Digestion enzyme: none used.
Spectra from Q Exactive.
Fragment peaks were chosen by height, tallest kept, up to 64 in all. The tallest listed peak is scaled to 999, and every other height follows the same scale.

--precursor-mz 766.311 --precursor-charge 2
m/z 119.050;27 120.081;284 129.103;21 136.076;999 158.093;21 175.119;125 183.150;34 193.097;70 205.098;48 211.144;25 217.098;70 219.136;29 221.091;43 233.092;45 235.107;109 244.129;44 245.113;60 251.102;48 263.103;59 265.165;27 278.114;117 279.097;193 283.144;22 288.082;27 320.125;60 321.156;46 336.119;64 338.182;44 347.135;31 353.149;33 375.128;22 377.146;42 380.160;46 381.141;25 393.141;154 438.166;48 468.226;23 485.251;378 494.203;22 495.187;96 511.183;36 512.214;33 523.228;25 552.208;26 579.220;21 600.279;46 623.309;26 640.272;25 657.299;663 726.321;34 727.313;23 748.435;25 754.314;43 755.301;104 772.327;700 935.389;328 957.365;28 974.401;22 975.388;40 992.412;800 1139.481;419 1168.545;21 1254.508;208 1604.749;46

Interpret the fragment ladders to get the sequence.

For precursor m/z 766.311 and charge 2+: neutral mass 1530.607 Da.

From a start of water plus a proton (19.018), the y ions read from the C-terminal end:
y1 175.119: +156.101 = R
y2 338.182: +163.063 = Y
y3 485.251: +147.069 = F
y4 600.279: +115.028 = D
y5 657.299: +57.020 = G
y6 772.327: +115.028 = D
y7 935.389: +163.062 = Y
y8 992.412: +57.023 = G
y9 1139.481: +147.069 = F
y10 1254.508: +115.027 = D
What is left from the last y ion to MH+: 277.11 = tentatively N + Y, order unknown

b series, N-terminal residue first, counted from a proton (1.007):
b? 278.114: +277.107 = tentatively N + Y, order unknown
b? 393.141: +115.027 = D

Partial sequence: <gap 277.107>DFGYDGDFYR.

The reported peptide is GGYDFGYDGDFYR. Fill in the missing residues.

277.107 = GGY (calculated 277.106)
Calculated mass 1530.605 Da; observed 1530.607 Da.

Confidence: very strong, 99%
Labelled peaks: 120.081 imm. F, 136.076 imm. Y, 158.093 y1-NH3, 175.119 y1, 193.097 int GY-CO, 205.098 int FG, 221.091 int GY, 235.107 int DF-CO, 251.102 int YD-CO, 263.103 int DF, 278.114 b3, 279.097 int YD, 288.082 int DGD, 320.125 int DFG, 321.156 y2-NH3, 336.119 int GYD, 338.182 y2, 375.128 b4-H2O, 393.141 b4, 468.226 y3-NH3, 485.251 y3, 579.220 b6-H2O, 600.279 y4, 640.272 y5-NH3, 657.299 y5, 754.314 y6-H2O, 755.301 y6-NH3, 772.327 y6, 935.389 y7, 974.401 y8-H2O, 975.388 y8-NH3, 992.412 y8, 1139.481 y9, 1254.508 y10